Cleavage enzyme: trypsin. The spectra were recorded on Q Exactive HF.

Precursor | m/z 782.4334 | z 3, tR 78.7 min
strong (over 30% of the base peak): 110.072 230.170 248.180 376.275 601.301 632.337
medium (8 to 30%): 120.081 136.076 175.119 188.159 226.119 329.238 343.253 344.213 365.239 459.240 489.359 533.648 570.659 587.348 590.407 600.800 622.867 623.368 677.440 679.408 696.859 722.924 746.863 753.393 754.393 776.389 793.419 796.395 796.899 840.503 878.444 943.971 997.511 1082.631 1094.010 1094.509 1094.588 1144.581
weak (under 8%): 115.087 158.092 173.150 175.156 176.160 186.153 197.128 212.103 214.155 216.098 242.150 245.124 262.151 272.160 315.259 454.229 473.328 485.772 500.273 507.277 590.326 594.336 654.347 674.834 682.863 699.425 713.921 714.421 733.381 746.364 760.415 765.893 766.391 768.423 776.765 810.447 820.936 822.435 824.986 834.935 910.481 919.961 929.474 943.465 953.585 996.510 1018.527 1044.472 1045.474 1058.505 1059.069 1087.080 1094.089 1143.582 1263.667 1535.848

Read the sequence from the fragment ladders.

The precursor at m/z 782.4334 with charge 3+ has a neutral mass of 2344.278 Da.

y series, read from the C-terminus, beginning at water plus a proton (19.018):
y1 376.275: +357.257 = K(+229.16)
y2 489.359: +113.084 = L/I
y3 590.407: +101.048 = T
y4 677.440: +87.033 = S
y5 840.503: +163.063 = Y
y6 953.585: +113.082 = L/I
y7 1082.631: +129.046 = E
y ion 1535.848: +453.217 = residues not identified by this step
Last y -> MH+ (whole peptide): 809.44 = residues not identified by this step

b-ion series, N-terminus onward, starting at 1.007 (a proton):
b1 344.213: +343.206 = N with the terminal +229.16
b2 507.277: +163.064 = Y
b3 654.347: +147.070 = F
b4 810.447: +156.100 = R
b ion 1263.667: +453.220 = residues not identified by this step

These steps get as far as [TMT6plex]-NYFR[453.220]ELYSTLK[TMT6plex], leaving the gaps open. L stands for leucine or isoleucine, which have the same mass.

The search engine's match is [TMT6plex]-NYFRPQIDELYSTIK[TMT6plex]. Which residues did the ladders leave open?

Gap 453.220 -> PQID (453.222)
Its calculated mass is 2344.283 Da, and the precursor gives 2344.278.

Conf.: firm
Peak labels:
m/z 120.081: immonium F
m/z 136.076: immonium Y
m/z 230.170: intact tag
m/z 344.213: b1
m/z 376.275: y1
m/z 454.229: PQID internal
m/z 489.359: y2
m/z 507.277: b2
m/z 590.326: y8-H2O^2
m/z 590.407: y3
m/z 632.337: b8^2
m/z 654.347: b3
m/z 677.440: y4
m/z 696.859: b9^2
m/z 753.393: b10^2
m/z 768.423: y11^2
m/z 776.765: p-NH3^3
m/z 793.419: b4-NH3
m/z 810.447: b4
m/z 834.935: b11^2
m/z 840.503: y5
m/z 878.444: b12^2
m/z 919.961: b13-H2O^2
m/z 953.585: y6
m/z 1018.527: b6-NH3
m/z 1082.631: y7
m/z 1263.667: b8
m/z 1535.848: y11